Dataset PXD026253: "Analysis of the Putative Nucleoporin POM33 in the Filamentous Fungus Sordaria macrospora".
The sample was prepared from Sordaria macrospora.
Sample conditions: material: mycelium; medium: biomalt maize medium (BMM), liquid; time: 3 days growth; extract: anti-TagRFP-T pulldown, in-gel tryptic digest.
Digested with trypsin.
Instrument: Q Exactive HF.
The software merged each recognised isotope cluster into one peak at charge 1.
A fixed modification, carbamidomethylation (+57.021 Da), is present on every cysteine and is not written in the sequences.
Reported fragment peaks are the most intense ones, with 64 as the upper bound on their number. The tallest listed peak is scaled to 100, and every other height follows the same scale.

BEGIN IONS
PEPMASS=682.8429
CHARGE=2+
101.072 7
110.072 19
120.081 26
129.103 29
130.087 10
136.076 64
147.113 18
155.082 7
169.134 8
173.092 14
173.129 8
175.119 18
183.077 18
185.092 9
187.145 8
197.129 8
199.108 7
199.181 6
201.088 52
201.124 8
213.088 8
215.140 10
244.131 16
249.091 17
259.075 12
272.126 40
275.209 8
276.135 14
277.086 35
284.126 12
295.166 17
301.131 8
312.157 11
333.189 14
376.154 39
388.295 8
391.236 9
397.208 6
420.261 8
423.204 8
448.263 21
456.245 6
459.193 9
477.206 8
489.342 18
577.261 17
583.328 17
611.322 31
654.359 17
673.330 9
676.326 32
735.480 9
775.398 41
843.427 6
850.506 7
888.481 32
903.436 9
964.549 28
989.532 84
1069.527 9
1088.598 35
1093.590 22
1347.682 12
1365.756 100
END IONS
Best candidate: M[Oxidation]EVTLVVEDASR
Chance of being right: 99%
Also possible: none close
Elemental formula: C56H97N15O22S
Monoisotopic mass: 1363.6653 Da
Mass error: +4.3 ppm
Matched intensity: 34%
Bonds covered: 8 of 11
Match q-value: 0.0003
Protein: J domain-containing protein (SMACR_02255, A0A8S8ZEA3)
Location: 623-634
Order not shown by the fragments: M1-E2, E8-D9, A10-S11
Marked peaks: {"y1": 175.119, "b2-CH4SO": 213.088, "a2": 249.091, "b2-H2O": 259.075, "b2": 277.086, "b3-CH4SO": 312.157, "y3": 333.189, "b3": 376.154, "b4-H2O": 459.193, "b4": 477.206, "y5": 577.261, "y6": 676.326, "y7": 775.398, "y8": 888.481, "y9": 989.532, "y10": 1088.598}